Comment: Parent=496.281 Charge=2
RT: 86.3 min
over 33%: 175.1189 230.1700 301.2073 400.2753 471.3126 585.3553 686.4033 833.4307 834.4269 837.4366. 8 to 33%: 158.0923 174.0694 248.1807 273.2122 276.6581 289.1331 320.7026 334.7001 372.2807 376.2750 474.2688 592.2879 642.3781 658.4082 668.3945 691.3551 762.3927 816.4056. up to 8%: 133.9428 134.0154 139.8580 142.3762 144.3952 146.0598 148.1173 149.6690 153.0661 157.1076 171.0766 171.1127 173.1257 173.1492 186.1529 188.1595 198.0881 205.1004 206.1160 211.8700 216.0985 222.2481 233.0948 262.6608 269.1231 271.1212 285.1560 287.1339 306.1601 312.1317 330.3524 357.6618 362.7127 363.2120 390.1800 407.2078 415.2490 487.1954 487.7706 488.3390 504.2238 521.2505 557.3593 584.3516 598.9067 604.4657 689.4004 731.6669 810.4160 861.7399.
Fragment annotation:
y1-H2O 157.1076
y1-NH3 158.0923
int(VA) 171.1127
y1 175.1189
int(NT-H2O) 198.0881
int(TM-CO) 205.1004
int(NT) 216.0985
tag ion 230.1700
int(TM) 233.0948
int(ANT-H2O) 269.1231
a1 273.2122
int(VAN) 285.1560
int(ANT) 287.1339
y2-NH3 289.1331
b1 301.2073
y2 306.1601
a2 372.2807
y3-NH3 390.1800
b2 400.2753
y3 407.2078
b3 471.3126
parent-NH3^2 487.7706
y4-NH3 504.2238
y4 521.2505
a4 557.3593
b4 585.3553
y5 592.2879
a5 658.4082
b5-H2O 668.3945
b5 686.4033
y6 691.3551
Ranked matches:
1) [TMT6plex]-AVANTMR, 99%
Monoisotopic mass: 990.5483 Da
Backbone bonds with an ion: 6 of 6
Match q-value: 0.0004
Organism: Homo sapiens
Order not shown by the fragments: none

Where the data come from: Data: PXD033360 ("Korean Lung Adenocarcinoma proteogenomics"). Sample species: Homo sapiens. Recorded for this sample: material: lung tissue; clinical group: never-smoker lung adenocarcinoma without EGFR or ALK alteration; extract: tryptic peptides, high-pH reversed-phase fraction, global proteome; fraction: 17. Digestion enzyme: trypsin. Acquisition: HCD on Q Exactive.